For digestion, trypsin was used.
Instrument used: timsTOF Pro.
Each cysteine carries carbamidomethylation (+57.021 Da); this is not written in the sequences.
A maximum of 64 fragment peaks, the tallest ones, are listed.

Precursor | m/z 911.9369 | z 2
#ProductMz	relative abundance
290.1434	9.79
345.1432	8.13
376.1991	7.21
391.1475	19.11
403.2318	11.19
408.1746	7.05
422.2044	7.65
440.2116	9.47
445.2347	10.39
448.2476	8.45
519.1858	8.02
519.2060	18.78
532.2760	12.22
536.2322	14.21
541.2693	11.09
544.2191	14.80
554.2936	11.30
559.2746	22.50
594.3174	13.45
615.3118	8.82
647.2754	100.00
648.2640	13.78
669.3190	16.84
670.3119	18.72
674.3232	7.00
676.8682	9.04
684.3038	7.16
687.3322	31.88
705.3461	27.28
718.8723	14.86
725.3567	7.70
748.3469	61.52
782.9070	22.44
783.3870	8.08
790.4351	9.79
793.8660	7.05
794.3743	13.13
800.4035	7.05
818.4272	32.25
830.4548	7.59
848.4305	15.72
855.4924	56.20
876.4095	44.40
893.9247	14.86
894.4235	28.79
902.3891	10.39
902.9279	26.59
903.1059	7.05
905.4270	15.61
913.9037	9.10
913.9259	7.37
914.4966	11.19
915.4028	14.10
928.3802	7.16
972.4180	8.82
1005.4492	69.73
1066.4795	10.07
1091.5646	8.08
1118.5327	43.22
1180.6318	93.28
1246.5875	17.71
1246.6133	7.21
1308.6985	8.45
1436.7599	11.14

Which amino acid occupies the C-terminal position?
Arginine (R)

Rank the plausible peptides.
* LSSSTTQIEQTDEIDR - 99%

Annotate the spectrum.
y2: 290.1434
y3: 403.2318
y4: 532.2760
y6: 748.3469
y7: 876.4095
y8: 1005.4492
y9: 1118.5327
y10: 1246.5875
y11^2+: 674.3232
b7: 705.3461
b8: 818.4272
b6-H2O: 559.2746
b7-H2O: 687.3322
b8-H2O: 800.4035
a8: 790.4351
p-H2O^2+: 902.9279
internal QTD: 345.1432